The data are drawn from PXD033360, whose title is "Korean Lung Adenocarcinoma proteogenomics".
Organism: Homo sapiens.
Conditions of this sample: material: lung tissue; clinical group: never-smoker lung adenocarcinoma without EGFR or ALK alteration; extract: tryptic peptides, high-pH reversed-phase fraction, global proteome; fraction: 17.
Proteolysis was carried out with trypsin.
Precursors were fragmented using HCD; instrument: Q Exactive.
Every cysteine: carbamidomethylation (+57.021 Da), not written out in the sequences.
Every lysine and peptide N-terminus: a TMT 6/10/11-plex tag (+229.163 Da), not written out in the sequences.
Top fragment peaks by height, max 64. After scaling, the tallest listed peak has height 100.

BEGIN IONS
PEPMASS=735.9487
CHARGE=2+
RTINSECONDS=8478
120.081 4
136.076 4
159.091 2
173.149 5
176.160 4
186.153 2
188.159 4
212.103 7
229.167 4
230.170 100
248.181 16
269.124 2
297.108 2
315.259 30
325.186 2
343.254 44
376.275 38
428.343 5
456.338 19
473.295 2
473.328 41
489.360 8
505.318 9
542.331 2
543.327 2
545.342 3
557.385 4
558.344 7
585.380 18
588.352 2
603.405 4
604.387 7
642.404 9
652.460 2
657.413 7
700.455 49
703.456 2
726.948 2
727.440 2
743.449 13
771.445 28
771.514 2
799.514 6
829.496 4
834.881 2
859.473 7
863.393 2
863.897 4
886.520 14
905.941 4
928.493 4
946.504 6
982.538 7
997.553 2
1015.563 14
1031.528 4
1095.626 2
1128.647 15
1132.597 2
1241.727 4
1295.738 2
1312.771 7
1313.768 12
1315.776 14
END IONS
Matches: {"IIEGEPNLK": "very high"}
Chemical formula: C61[13C]8H117N13[15N]2O19
Precursor mass error: -2.1 ppm
Share of listed intensity explained: 67%
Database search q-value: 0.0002
Protein match: Polymeric immunoglobulin receptor (PIGR, P01833)
Species: Homo sapiens
Neutral mass: 1469.883 Da
Residues the ladder does not order: none
Fragment assignments: {"cleaved tag": 230.170, "y4": 700.455, "b1": 343.254, "y1": 376.275, "a1": 315.259, "b5": 771.445, "b2": 456.338, "b3": 585.380, "y8": 1128.647, "y7": 1015.563, "y6": 886.520, "a5": 743.449, "b4": 642.404, "y2": 489.360, "internal-PN": 212.103, "b7": 982.538, "a2": 428.343, "y5": 829.496, "a3": 557.385, "y3": 603.405, "precursor-NH3++": 727.440, "b8": 1095.626, "precursor-H2O++": 726.948, "internal-PNL": 325.186, "y7-H2O": 997.553}